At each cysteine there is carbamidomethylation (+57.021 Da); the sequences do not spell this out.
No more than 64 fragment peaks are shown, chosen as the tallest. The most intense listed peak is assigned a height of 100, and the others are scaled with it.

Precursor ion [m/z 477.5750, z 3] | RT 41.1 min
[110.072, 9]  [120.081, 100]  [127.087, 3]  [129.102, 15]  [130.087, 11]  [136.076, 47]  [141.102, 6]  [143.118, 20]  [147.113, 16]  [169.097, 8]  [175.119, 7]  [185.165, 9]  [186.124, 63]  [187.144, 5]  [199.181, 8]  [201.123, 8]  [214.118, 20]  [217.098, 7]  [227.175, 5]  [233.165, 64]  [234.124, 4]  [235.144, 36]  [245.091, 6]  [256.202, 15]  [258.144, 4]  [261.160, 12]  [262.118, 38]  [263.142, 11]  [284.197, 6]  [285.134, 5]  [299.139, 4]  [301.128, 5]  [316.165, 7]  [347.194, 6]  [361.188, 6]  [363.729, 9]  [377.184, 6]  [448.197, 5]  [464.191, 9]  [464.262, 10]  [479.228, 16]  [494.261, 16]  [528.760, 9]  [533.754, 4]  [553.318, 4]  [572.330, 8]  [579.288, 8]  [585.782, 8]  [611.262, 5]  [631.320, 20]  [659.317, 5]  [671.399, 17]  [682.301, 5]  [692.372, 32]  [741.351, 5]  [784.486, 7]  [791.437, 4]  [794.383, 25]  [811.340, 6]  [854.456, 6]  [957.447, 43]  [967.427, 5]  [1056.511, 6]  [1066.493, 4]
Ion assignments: {"y1 +K": 147.113, "y3 +AE": 347.194, "y4 +F": 494.261, "y5 +H": 631.320, "y5²⁺": 316.165, "y6 +Y": 794.383, "y7 +Y": 957.447, "y7²⁺": 479.228, "y8 +V": 1056.511, "y8²⁺": 528.760, "y9²⁺ +N": 585.782, "y10²⁺ +F": 659.317, "b2 +LF": 261.160, "y1-H2O": 129.102, "y1-NH3": 130.087, "y2-H2O": 258.144, "a2": 233.165, "internal NV-CO": 186.124, "internal NV": 214.118, "internal FN-CO": 234.124, "internal FN": 262.118, "internal HF": 285.134, "internal YH": 301.128, "internal FNV": 361.188, "internal NVY": 377.184, "internal YHF": 448.197, "internal YYH": 464.191, "internal YYHF": 611.262, "immonium H": 110.072, "immonium F": 120.081, "immonium Y": 136.076}
Call: LFNVYYHFAEK
Confidence: near certain
Explained intensity: 67% | Neutral mass: 1429.703 Da

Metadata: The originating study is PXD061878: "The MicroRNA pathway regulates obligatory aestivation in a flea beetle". This one is from Psylliodes chrysocephalus. Experimental condition: material: whole body, adult females (pool of 4). Protease for the digest: trypsin. Acquisition: HCD on Q Exactive.